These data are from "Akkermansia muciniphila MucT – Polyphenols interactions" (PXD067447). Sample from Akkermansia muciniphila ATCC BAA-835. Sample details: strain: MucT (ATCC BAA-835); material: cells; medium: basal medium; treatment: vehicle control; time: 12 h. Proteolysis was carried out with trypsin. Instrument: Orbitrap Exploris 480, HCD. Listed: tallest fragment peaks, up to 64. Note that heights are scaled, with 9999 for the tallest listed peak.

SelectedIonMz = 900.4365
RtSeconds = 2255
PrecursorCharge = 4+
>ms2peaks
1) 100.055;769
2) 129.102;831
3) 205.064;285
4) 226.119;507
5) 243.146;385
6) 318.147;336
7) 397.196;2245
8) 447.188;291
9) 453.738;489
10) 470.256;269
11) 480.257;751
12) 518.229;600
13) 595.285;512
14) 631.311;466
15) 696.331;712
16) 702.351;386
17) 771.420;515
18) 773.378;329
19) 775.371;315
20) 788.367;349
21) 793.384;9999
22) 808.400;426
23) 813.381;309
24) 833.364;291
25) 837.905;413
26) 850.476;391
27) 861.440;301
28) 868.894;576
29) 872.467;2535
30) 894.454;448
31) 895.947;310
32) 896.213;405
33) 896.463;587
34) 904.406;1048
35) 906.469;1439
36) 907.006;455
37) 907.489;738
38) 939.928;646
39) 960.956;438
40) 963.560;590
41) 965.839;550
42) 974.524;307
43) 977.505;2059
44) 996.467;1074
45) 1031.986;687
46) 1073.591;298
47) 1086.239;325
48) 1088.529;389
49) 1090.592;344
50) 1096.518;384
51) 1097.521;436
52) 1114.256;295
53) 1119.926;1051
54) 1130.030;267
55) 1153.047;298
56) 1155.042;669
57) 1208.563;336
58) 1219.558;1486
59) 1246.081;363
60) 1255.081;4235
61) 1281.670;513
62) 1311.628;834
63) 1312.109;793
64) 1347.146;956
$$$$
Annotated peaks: 480.257 [y4]; 595.285 [y5]; 696.331 [y6]; 793.384 [y7]; 397.196 [y7++]; 906.469 [y8]; 453.738 [y8++]; 977.505 [y9]; 1090.592 [y10]; 205.064 [b2]; 318.147 [b3]; 447.188 [b4]; 518.229 [b5]; 631.311 [b6]; 702.351 [b7]; 773.378 [b8]; 1097.521 [b21++]; 1155.042 [b22++]; 1219.558 [b23++]; 813.381 [b23+++]; 1255.081 [b24++]; 1311.628 [b25++]; 1347.146 [b26++]; 775.371 [y7-H2O]; 1031.986 [b20-H2O++]; 1088.529 [b21-H2O++]; 1246.081 [b24-H2O++]
Matches:
  TCIEALAAAC(pam)GHTQSLHTNSLDEAIALPTDFSAR (0.55)
  something unlisted (0.45)
Neutral mass: 3597.717 Da